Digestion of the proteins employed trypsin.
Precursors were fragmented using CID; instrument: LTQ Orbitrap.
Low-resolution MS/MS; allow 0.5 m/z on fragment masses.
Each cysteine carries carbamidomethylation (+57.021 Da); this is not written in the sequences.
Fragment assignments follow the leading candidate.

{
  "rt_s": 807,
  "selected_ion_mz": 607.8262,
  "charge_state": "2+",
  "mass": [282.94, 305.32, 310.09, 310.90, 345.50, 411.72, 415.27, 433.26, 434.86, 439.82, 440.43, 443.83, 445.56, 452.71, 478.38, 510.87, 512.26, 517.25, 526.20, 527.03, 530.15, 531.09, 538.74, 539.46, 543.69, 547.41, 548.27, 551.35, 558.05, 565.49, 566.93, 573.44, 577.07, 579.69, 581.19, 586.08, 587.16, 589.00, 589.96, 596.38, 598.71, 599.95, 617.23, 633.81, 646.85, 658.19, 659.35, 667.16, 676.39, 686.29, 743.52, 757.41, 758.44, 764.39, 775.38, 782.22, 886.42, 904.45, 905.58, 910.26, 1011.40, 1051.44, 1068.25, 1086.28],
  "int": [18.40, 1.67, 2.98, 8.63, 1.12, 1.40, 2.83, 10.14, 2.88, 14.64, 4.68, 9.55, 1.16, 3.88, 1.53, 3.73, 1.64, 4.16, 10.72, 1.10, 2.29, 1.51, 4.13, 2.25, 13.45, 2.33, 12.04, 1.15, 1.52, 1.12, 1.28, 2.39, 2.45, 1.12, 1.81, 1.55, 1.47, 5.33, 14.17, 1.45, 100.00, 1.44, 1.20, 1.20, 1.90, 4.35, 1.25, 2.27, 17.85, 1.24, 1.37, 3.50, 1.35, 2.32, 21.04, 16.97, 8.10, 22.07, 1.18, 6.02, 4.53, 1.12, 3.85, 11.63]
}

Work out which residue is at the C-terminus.
K (lysine).

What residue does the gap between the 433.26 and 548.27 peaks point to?
The separation is 115.01, consistent with aspartate (D) at residue mass 115.03.

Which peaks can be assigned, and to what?
282.94 → a2
310.90 → b2
415.27 → y4-H2O
433.26 → y4
439.82 → b3
443.83 → y8-H2O++
452.71 → y8++
526.20 → y9++
530.15 → y5-H2O
548.27 → y5
598.71 → parent-H2O++
658.19 → y6-H2O
667.16 → b5
676.39 → y6
757.41 → y7-H2O
764.39 → b6-H2O
775.38 → y7
782.22 → b6
886.42 → y8-H2O
904.45 → y8
905.58 → y8 13C
910.26 → b7
1011.40 → b8
1068.25 → b9

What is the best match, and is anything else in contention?
YFEVKDKTGK (almost certain)

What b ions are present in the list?
b2, b3, b5, b6, b7, b8 and b9.

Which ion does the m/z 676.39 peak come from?
The peak at m/z 676.39 comes from y6, that is, the last 6 residues (KDKTGK), charge 1+.